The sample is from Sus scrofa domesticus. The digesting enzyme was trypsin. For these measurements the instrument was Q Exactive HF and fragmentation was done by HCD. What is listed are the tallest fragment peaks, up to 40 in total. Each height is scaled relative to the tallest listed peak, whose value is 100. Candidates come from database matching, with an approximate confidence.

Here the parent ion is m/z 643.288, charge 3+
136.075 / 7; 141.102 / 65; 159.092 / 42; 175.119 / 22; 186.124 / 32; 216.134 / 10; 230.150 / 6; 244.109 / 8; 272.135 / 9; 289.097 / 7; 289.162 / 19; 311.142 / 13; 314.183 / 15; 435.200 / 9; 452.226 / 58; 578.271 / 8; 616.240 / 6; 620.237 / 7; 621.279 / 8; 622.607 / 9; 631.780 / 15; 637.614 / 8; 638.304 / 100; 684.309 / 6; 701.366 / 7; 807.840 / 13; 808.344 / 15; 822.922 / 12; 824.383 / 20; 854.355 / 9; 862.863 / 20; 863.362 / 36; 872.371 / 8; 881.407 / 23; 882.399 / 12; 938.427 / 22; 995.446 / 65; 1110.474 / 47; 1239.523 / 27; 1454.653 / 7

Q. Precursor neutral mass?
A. Applying (m/z − 1.00728) × 3 yields 1926.842 Da.

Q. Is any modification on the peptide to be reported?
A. Yes, this peptide carries carbamidomethylation on the N-terminus and carbamidomethylation on C3.

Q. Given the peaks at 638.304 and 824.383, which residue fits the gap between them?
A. Measured gap 186.079 versus residue mass 186.079: a match to tryptophan (W).

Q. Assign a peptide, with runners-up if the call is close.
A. (+57.02)-KQC(+57.02)SKEDGGGWWYNR - 90%

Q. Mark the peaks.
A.
  175.12 y1 +R
  289.16 y2 +N
  452.23 y3 +Y
  638.30 y4 +W
  824.38 y5 +W
  881.41 y6 +G
  938.43 y7 +G
  995.45 y8 +G
  1110.47 y9 +D
  1239.52 y10 +E
  684.31 y11++ +K
  1454.65 y12 +S
  807.84 y13++ +C(+57.02)
  186.12 b1 +(+57.02)-K
  314.18 b2 +Q
  272.14 y2-NH3
  435.20 y3-NH3
  621.28 y4-NH3
  311.14 y4-NH3++
  862.86 y14-H2O++
  863.36 y14-NH3++
  637.61 prec-NH3+++
  216.13 int SK
  244.11 int GW
  289.10 int QC(+57.02)
  136.08 Y immonium
  159.09 W immonium
  808.34 y13++ isotope

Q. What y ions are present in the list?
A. y1, y2, y3, y4, y5, y6, y7, y8, y9, y10, y11, y12 and y13.

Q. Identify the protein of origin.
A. Fibrinogen beta chain (A0A8D0Z5X4), residues 426 to 440 (shared; other genes: 8).

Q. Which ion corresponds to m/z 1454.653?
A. Ion y12 is the peak at m/z 1454.653: the last 12 residues (SKEDGGGWWYNR), charge 1+.